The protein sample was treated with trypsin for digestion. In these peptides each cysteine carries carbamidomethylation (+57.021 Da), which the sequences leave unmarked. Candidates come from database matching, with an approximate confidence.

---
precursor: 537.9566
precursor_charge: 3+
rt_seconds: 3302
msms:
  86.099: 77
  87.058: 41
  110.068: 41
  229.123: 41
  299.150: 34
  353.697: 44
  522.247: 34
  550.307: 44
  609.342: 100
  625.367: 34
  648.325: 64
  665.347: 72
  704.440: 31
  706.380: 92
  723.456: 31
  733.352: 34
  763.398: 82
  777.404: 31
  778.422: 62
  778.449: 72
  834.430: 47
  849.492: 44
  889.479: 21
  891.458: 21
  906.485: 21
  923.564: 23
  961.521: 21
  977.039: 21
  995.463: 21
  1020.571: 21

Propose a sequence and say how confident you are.
1. WLHIDIAGPAYVEK | confident

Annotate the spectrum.
y5 (609.34), y6 +P (706.38), y6^2 (353.70), y7 +G (763.40), y8 +A (834.43), b4 (550.31), b5 +D (665.35), b6 +I (778.42), b7 +A (849.49), b8 +G (906.49), b13^2 (733.35), y12-17^2 (648.33), ID internal (229.12), imm. L/I (86.10)

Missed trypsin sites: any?
The peptide contains none.

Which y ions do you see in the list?
y5, y6, y7 and y8.